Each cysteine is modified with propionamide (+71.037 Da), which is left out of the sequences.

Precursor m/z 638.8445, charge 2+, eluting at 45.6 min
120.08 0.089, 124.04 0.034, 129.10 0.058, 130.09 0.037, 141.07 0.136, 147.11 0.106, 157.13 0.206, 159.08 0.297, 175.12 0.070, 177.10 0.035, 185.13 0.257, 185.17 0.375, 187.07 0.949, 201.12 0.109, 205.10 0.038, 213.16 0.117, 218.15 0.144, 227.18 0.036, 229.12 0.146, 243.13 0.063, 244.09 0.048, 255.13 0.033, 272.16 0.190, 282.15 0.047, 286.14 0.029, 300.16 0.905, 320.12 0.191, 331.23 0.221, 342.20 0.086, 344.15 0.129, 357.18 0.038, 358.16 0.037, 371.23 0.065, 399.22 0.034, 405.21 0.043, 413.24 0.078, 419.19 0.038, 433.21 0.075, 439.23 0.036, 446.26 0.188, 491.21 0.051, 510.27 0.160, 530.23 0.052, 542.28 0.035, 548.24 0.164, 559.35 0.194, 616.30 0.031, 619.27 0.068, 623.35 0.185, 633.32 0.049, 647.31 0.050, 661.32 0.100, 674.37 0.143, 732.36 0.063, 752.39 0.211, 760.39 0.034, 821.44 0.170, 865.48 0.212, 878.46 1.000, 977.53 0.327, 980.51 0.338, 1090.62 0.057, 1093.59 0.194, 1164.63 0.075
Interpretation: GELVGFDIDLAK
Probability correct: 65%
Other contenders: GELVGFDIDIAK [30%]
Mass alone cannot separate the I and L versions.
Explained peaks for the leading candidate: 120.08 imm(F), 129.10 y1-H2O, 130.09 y1-NH3, 147.11 y1, 159.08 a2, 177.10 internal GF-CO, 185.17 internal LV-CO, 187.07 b2, 201.12 y2-NH3, 205.10 internal GF, 213.16 internal LV, 218.15 y2, 229.12 internal DI, 243.13 internal EL, 272.16 a3, 282.15 b3-H2O, 300.16 b3, 320.12 internal GFD, 331.23 y3, 342.20 internal ELV, 344.15 internal DID, 371.23 a4, 399.22 b4, 419.19 internal VGFD, 433.21 internal GFDI, 446.26 y4, 491.21 internal FDID, 559.35 y5, 674.37 y6, 821.44 y7, 878.46 y8, 977.53 y9, 1090.62 y10
Apparently also in the isolation window: LALDLEIATYR, 2+, precursor 639.36. Ions: 175.12 y1, 185.13 b2, 413.24 b4, 439.23 y3, 510.27 y4, 623.35 y5, 752.39 y6, 865.48 y7, 980.51 y8, 1093.59 y9, 1164.63 y10

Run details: Digestion was done with trypsin. These spectra were measured on Q Exactive.